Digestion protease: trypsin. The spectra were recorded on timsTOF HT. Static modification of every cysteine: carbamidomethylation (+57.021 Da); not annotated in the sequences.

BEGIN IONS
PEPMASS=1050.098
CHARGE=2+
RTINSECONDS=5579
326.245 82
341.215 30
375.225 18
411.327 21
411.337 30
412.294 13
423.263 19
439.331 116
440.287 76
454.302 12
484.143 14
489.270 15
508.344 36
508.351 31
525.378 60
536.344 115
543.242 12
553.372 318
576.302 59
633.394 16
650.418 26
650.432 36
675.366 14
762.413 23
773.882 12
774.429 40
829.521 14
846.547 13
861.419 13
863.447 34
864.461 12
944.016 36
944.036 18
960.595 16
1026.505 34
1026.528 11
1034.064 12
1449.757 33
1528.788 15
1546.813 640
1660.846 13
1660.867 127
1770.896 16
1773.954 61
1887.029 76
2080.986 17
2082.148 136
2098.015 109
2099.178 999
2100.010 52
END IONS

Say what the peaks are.
prec (2099.18), y14 (1546.81), b5 (553.37), b4 (439.33), b5-17 (536.34), b3 (326.25), y17 (1887.03), y16 (1773.95), a5 (525.38), y5 (576.30), y17^2 (944.02), y9 (1026.51), y8 (863.45), y13 (1449.76), a4 (411.34), b6 (650.42), y7 (762.41), y3 (375.23), b6-17 (633.39), b9 (960.60), y14-18 (1528.79), y4 (489.27), b8-17 (829.52), y6 (675.37), b8 (846.55), y15 (1660.85), internal LLLN (454.30)

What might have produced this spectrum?
VLLLNPPVNLYTSVSNLDK
ID confidence: 0.99
Not ruled out: -

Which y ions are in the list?
y3, y4, y5, y6, y7, y8, y9, y13, y14, y15, y16 and y17.

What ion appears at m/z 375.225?
The ion y3 gives the peak at m/z 375.225; it corresponds to the last 3 residues (LDK), charge 1+.